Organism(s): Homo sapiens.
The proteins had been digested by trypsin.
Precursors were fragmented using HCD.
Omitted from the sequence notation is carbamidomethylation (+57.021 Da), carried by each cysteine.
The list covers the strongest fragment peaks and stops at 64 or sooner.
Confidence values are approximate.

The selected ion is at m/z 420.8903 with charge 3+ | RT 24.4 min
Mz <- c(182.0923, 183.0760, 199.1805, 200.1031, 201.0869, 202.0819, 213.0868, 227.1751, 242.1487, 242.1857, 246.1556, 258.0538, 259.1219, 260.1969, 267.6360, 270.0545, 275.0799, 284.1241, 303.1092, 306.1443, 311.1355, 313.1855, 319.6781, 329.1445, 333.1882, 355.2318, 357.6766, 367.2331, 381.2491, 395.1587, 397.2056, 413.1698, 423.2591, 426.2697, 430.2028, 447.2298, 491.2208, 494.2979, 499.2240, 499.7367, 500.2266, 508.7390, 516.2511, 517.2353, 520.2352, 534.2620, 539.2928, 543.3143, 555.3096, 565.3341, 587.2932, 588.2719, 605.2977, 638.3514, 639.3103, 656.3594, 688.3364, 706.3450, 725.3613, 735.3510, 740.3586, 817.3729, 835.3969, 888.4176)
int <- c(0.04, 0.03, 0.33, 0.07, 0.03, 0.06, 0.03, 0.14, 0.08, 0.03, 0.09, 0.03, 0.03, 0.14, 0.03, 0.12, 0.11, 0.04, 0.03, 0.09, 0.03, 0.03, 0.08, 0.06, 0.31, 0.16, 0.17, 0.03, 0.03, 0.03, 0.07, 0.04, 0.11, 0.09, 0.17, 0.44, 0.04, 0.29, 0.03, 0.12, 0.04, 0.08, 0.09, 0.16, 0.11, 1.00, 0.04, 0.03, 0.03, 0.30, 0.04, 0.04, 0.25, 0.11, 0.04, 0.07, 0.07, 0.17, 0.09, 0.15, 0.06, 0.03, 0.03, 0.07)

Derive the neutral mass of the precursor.
1259.649 Da, i.e. (m/z − 1.00728) × 3.

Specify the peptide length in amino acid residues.
12 amino acid residues.

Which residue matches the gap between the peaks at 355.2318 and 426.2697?
A residue mass of 71.0371, that of alanine (A), matches the observed gap of 71.0379.

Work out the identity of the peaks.
ion	m/z
y2 +AR	246.1556
y3 +S	333.1882
y4 +N	447.2298
y5 +S	534.2620
y5++	267.6360
y6 +A	605.2977
y7 +T	706.3450
b2 +LL	227.1751
b3 +Q	355.2318
b4 +A	426.2697
b5 +E	555.3096
b6 +T	656.3594
y4-NH3	430.2028
y5-H2O	516.2511
y5-NH3	517.2353
y5-NH3++	259.1219
y6-H2O	587.2932
y6-NH3	588.2719
y7-H2O	688.3364
y8-H2O	817.3729
y9-H2O	888.4176
y10-H2O++	508.7390
b6-H2O	638.3514
a2	199.1805
int AE-H2O	183.0760
int QA	200.1031
int AE	201.0869
int SN	202.0819
int LQ	242.1487
int QAE-H2O	311.1355
int LQA	313.1855
int QAE	329.1445

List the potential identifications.
LLQAETASNSAR, 0.99